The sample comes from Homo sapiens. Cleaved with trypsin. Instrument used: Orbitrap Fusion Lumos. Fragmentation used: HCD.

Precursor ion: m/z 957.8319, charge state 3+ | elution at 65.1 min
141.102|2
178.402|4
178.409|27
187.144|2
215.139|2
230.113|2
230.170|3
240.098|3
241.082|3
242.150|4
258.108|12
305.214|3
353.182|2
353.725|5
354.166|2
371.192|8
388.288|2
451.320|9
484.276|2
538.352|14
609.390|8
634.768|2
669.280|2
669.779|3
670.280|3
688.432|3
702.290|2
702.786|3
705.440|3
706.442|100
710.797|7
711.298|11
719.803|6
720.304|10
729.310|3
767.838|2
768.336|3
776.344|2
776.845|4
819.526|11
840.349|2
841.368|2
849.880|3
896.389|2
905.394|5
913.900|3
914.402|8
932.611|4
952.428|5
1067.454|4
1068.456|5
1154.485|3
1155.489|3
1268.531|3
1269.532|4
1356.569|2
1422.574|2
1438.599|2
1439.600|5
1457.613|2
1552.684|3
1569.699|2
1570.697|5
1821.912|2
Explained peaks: y1 at 451.320, y2 at 538.352, y3 at 609.390, y4 at 706.442, y4(2+) at 353.725, y5 at 819.526, y6 at 932.611, b9 at 952.428, b10 at 1067.454, b11 at 1154.485, b12 at 1268.531, b12(2+) at 634.768, b15 at 1569.699, b17(2+) at 913.900, y4-H2O at 688.432, b13-H2O(2+) at 669.280, b14-H2O at 1438.599, b14-H2O(2+) at 719.803, b15-H2O(2+) at 776.344, b17-NH3(2+) at 905.394, int TI-CO at 187.144, int TI at 215.139, int QE-CO at 230.113, int QE-H2O at 240.098, int IQ at 242.150, int QE at 258.108, int IQE-H2O at 353.182, int IQE at 371.192, int IQEI at 484.276, whole tag at 305.214, b13-H2O(2+)+i at 669.779, b13-H2O(2+)+2i at 670.280, b14-H2O(2+)+i at 720.304, b10+i at 1068.456, b11+i at 1155.489, b12+i at 1269.532
Ranking:
* NGPGFHNDIDSNSTIQEILIPASK[TMTpro] | 99%
Modified residues: a TMTpro tag on K24
Elemental formula: C119[13C]7H200N32[15N]2O42
Bond coverage: 12 of 23
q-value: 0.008
Protein: Far upstream element-binding protein 3 (FUBP3, Q96I24)
Measured neutral mass: 2870.474 Da